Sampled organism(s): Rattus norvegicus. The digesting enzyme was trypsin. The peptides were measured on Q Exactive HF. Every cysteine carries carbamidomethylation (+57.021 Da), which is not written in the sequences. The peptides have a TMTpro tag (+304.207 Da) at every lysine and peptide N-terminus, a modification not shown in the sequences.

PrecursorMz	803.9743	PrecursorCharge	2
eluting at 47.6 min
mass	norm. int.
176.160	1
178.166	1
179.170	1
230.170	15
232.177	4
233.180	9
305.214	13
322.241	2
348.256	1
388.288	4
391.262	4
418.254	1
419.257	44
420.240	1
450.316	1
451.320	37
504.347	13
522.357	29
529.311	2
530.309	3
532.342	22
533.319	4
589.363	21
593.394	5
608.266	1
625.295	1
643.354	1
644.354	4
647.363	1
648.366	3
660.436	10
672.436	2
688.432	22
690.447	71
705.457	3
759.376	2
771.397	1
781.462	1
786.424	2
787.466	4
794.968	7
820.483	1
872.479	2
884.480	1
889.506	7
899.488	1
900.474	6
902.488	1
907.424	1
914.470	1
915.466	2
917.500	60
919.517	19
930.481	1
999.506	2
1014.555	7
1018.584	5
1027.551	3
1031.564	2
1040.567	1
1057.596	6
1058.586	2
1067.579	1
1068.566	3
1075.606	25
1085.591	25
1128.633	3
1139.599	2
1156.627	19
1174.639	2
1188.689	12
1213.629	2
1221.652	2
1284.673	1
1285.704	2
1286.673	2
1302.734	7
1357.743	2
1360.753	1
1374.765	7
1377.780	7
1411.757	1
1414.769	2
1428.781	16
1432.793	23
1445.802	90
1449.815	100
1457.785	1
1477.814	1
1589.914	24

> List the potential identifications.
NIGVDNPAAK, probability 0.99

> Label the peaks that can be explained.
y(1) +K 451.320, y(2) +A 522.357, y(3) +A 593.394, y(4) +P 690.447, y(6) +DN 919.517, y(7) +V 1018.584, y(8) +G 1075.606, y(9) +I 1188.689, b(1) +N 419.257, b(2) +I 532.342, b(3) +G 589.363, b(4) +V 688.432, b(6) +DN 917.500, b(7) +P 1014.555, b(8) +A 1085.591, b(9) +A 1156.627, y(4)-H2O 672.436, y(5)-NH3 787.466, y(6)-NH3 902.488, y(8)-H2O 1057.596, y(8)-NH3 1058.586, b(5)-NH3 786.424, b(6)-H2O 899.488, b(6)-NH3 900.474, b(8)-H2O 1067.579, b(8)-NH3 1068.566, b(9)-NH3 1139.599, a(1) 391.262, a(2) 504.347, a(4) 660.436, a(6) 889.506, a(9) 1128.633, precursor-H2O^2+ 794.968, cleaved tag 305.214

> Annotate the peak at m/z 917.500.
m/z 917.500, ion b(6), the first 6 residues (NIGVDN), charge 1+.

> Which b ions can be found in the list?
b1, b2, b3, b4, b6, b7, b8 and b9.

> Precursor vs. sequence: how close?
The calculated m/z is 803.9741, so the error is +0.3 ppm.